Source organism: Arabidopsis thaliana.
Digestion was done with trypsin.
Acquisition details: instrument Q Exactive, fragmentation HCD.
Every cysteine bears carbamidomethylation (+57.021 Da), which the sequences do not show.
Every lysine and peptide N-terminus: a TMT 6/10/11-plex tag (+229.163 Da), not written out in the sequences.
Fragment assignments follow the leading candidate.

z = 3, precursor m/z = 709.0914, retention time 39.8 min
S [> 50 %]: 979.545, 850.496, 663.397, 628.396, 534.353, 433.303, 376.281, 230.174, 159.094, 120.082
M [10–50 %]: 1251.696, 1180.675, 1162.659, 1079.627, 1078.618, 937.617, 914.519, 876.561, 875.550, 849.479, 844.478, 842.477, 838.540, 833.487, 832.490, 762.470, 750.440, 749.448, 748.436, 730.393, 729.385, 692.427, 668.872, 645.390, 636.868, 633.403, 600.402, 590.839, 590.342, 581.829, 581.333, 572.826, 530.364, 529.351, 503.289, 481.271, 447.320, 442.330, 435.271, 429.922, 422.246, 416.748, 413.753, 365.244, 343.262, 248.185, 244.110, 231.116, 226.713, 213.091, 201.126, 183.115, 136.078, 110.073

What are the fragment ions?
  376.281 y1 +K
  433.303 y2 +G
  534.353 y3 +T
  663.397 y4 +E
  762.470 y5 +V
  875.550 y6 +I
  842.477 y14(2+)
  343.262 b1 +L
  442.330 b2 +V
  692.427 b4 +SY
  749.448 b5 +G
  850.496 b6 +T
  979.545 b7 +E
  1078.618 b8 +V
  645.390 y4-H2O
  832.490 b6-H2O
  136.078 Y immonium
  230.174 cleaved tag
  750.440 b5+i

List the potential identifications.
LVSYGTEVTAIVETGK - very strong

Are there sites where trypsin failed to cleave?
Missed cleavages: none.

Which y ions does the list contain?
y1, y2, y3, y4, y5, y6 and y14.

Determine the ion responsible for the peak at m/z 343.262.
m/z: 343.262 | Ion: b1 | Description: the first residue (L), charge 1+